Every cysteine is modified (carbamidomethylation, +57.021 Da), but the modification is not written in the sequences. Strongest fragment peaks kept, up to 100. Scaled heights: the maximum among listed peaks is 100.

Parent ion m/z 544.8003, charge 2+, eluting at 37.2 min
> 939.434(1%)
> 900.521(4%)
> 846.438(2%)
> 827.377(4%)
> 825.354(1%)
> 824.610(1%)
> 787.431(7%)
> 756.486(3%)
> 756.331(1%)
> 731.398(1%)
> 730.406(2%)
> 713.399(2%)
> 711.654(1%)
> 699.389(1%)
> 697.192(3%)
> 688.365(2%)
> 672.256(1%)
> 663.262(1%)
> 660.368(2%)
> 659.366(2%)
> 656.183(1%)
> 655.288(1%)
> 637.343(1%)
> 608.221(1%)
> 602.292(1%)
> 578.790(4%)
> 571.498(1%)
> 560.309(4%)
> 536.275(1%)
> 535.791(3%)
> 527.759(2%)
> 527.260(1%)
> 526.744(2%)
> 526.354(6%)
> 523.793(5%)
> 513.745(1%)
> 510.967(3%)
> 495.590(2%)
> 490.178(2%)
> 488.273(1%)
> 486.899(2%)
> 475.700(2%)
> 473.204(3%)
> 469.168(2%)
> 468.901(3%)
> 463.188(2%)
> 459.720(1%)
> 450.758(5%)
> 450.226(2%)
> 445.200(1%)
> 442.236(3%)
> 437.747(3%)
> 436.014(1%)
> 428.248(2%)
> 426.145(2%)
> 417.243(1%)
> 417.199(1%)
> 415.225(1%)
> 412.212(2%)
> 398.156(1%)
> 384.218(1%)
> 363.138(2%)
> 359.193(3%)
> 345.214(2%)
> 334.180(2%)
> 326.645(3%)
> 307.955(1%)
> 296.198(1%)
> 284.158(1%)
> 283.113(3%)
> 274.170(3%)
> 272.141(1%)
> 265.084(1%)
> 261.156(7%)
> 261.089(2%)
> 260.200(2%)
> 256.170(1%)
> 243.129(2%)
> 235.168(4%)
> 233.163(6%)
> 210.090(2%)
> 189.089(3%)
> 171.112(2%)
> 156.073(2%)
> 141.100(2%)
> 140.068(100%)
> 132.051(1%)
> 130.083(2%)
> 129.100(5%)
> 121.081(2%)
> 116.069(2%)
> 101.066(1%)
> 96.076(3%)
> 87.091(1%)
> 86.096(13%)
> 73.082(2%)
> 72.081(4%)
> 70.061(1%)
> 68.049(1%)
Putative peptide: STIGAVEGINK
How sure: 99%
Could also be: -
Calculated mass: 1087.5873 Da | Error: -1.2 ppm | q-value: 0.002 | Observed mass: 1087.586 Da
Interpreted peaks: 86.096 Imm-L/I | 261.156 y2 | 787.431 y8 | 450.758 y9^2+ | 560.309 y5 | 900.521 y9 | 72.081 Imm-V | 189.089 b2 | 359.193 b4 | 535.791 precursor-18^2+ | 730.406 y7 | 412.212 b5-18 | 659.366 y6 | 284.158 b3-18 | 272.141 y5-17^2+

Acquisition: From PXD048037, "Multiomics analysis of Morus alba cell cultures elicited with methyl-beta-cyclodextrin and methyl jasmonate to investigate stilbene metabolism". The analysed material came from Morus alba. The sample: material: suspension culture cells; extract: total protein, phenol extraction, tryptic digest. The digesting enzyme was trypsin. The spectra come from 6550 iFunnel Q-TOF LC/MS, and fragmentation was by CID.